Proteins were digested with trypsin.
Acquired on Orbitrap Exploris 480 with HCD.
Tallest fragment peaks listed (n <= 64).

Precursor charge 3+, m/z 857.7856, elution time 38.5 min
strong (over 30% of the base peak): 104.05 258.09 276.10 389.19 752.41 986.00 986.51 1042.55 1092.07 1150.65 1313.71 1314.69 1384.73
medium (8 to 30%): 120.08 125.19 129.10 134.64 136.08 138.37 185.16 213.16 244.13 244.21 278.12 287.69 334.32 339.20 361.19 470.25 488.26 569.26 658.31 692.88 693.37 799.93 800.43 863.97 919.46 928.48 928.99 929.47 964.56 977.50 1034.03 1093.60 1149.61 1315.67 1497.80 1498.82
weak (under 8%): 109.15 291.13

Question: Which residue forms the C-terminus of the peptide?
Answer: R, that is, arginine.

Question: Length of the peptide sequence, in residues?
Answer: 23 residues long.

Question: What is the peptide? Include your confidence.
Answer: GSMLVLDEQTLAYGELVGKQTYR
Assignment confidence: fairly confident
Runners-up: none found

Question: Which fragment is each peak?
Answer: y18 2+ = 1042.55, b3-H2O = 258.09, y17 2+ isotope = 986.51, y17 2+ = 986.00, y19 2+ = 1092.07, y11 = 1313.71, y10 = 1150.65, b4 = 389.19, M immonium = 104.05, y12 = 1384.73, y6 = 752.41, b3 = 276.10, a4 = 361.19, y14 2+ isotope = 800.43, b5 = 488.26, y8 = 964.56, y15 2+ = 863.97, int LV = 213.16, y18-NH3 2+ = 1034.03, y14 2+ = 799.93, Y immonium = 136.08, y12 2+ = 692.88, y16-H2O 2+ = 919.46, y9 = 1093.60, y17-NH3 2+ = 977.50, y13 isotope = 1498.82, y13 = 1497.80, int LV-CO = 185.16, b5-H2O = 470.25, y16 2+ = 928.48

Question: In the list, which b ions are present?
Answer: b3, b4 and b5.

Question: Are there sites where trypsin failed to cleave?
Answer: After K19; 1 in total.

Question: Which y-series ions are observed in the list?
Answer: y6, y8, y9, y10, y11, y12, y13, y14, y15, y16, y17, y18 and y19.